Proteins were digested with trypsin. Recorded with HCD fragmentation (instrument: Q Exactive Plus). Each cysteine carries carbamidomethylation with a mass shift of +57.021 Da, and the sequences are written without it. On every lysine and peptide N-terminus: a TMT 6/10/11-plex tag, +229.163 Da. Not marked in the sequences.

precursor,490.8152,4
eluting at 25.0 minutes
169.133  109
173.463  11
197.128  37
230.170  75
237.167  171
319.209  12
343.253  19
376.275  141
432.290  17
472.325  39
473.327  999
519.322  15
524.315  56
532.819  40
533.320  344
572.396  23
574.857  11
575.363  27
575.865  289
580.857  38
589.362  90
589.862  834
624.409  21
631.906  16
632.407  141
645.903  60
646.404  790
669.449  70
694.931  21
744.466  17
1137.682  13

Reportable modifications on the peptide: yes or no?
No.

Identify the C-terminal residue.
That is lysine (K).

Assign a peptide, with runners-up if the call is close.
IYKDSLLPVPK (secure)

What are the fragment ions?
  376.28 y1+
  473.33 y2+
  237.17 y2++
  572.40 y3+
  669.45 y4+
  343.25 b1+
  432.29 b3++
  533.32 b5++
  589.86 b6++
  646.40 b7++
  694.93 b8++
  744.47 b9++
  524.32 b5-H2O++
  580.86 b6-H2O++
  169.13 internal PV-CO
  197.13 internal PV
  230.17 whole tag

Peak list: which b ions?
b1, b3, b5, b6, b7, b8 and b9.

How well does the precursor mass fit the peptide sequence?
The calculated m/z comes out at 490.8167, for an error of -3.1 ppm.

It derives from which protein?
UTP--glucose-1-phosphate uridylyltransferase (CTHT_0053750, G0SBJ0, Chaetomium thermophilum), residues 292 to 302.